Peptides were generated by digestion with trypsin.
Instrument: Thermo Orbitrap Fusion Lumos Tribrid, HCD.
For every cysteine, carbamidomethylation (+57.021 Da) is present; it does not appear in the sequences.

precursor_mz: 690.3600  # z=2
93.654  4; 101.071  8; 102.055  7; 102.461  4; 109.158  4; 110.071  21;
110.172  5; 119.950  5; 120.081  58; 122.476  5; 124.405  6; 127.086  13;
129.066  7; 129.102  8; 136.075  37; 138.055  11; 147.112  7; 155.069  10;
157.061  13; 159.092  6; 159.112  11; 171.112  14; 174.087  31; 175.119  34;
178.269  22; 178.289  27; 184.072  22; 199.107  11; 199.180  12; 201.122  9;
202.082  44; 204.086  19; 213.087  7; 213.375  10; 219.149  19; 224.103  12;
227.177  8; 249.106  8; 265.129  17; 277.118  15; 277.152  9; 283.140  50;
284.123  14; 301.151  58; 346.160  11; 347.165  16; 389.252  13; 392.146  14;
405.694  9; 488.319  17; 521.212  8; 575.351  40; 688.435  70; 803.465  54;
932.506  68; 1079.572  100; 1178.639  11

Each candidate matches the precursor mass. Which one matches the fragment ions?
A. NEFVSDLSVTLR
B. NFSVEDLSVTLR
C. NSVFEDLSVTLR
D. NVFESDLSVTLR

NSVFEDLSVTLR (C).

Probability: 0.99
Peaks accounted for: y1 at 175.119 | y3 at 389.252 | y4 at 488.319 | y5 at 575.351 | y6 at 688.435 | y7 at 803.465 | y8 at 932.506 | y9 at 1079.572 | y10 at 1178.639 | b2 at 202.082 | b3 at 301.151 | b2-H2O at 184.072 | b3-H2O at 283.140 | b3-NH3 at 284.123 | a2 at 174.087 | int LS at 201.122 | int FE at 277.118 | int FED at 392.146 | immonium E at 102.055 | immonium F at 120.081